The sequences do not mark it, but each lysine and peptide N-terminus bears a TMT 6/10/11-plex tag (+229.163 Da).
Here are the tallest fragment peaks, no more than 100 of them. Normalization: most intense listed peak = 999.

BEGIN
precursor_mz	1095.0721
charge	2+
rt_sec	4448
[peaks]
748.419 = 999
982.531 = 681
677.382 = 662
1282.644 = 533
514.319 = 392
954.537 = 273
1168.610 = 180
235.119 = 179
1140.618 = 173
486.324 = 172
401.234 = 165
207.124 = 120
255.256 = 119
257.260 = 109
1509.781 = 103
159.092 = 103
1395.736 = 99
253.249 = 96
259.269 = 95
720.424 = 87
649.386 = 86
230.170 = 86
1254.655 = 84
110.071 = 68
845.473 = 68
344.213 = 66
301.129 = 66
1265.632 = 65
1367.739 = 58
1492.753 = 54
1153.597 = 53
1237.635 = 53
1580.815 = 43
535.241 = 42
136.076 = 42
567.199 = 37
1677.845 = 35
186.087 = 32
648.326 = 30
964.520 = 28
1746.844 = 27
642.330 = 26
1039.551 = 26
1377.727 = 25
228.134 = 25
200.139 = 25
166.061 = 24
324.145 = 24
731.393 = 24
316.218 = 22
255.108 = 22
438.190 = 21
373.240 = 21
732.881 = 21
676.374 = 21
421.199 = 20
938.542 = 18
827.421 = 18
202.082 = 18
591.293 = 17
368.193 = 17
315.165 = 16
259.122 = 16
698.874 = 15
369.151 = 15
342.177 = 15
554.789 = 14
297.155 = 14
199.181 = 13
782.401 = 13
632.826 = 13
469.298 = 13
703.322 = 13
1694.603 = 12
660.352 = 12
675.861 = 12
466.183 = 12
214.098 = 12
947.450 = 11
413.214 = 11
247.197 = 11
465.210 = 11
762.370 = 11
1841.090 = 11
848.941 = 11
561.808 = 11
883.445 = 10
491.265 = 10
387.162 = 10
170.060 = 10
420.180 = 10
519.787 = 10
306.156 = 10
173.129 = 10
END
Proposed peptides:
  NGIYAPHWNINANSLLY (confident)
Mods: only the fixed ones
Chemical formula: C99[13C]4H150N25[15N]O27
Calculated monoisotopic mass: 2188.1268 Da
Precursor error: +1.3 ppm
Bond coverage: 12 of 16
Measured neutral mass: 2188.130 Da
Peptide ends: one end was not made by the enzyme
Order not fixed by the main ion series: N13-Y17
What each peak is:
| m/z | ion |
|---|---|
| 110.071 | H immonium |
| 136.076 | Y immonium |
| 159.092 | W immonium |
| 186.087 | int(NA) |
| 200.139 | int(NI-CO) |
| 202.082 | int(NS) |
| 207.124 | int(PH-CO) |
| 228.134 | int(NI) |
| 230.170 | tag ion |
| 235.119 | int(PH) |
| 297.155 | int(NSL-H2O) |
| 301.129 | int(WN) |
| 306.156 | int(APH) |
| 315.165 | int(NSL) |
| 316.218 | a1 |
| 324.145 | int(HW) |
| 342.177 | int(NIN) |
| 344.213 | b1 |
| 373.240 | a2 |
| 387.162 | int(NANS) |
| 401.234 | b2 |
| 413.214 | int(NINA) |
| 421.199 | int(PHW) |
| 438.190 | int(HWN) |
| 486.324 | a3 |
| 514.319 | b3 |
| 535.241 | int(PHWN) |
| 632.826 | b9-H2O++ |
| 648.326 | int(PHWNI) |
| 649.386 | a4 |
| 660.352 | b4-NH3 |
| 677.382 | b4 |
| 720.424 | a5 |
| 731.393 | b5-NH3 |
| 748.419 | b5 |
| 762.370 | int(PHWNIN) |
| 782.401 | b12-NH3++ |
| 845.473 | b6 |
| 954.537 | a7 |
| 964.520 | b7-H2O |
| 982.531 | b7 |
| 1140.618 | a8 |
| 1168.610 | b8 |
| 1254.655 | a9 |
| 1265.632 | b9-NH3 |
| 1282.644 | b9 |
| 1367.739 | a10 |
| 1377.727 | b10-H2O |
| 1395.736 | b10 |
| 1492.753 | b11-NH3 |
| 1509.781 | b11 |
| 1580.815 | b12 |
| 1677.845 | b13-NH3 |

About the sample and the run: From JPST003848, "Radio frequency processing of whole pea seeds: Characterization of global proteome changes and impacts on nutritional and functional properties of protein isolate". Sample species: Lathyrus oleraceus subsp. oleraceus. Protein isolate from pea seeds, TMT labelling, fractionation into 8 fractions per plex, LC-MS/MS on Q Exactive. Sample conditions: material: seed protein isolate. Proteins were digested with trypsin. Data acquired on Q Exactive.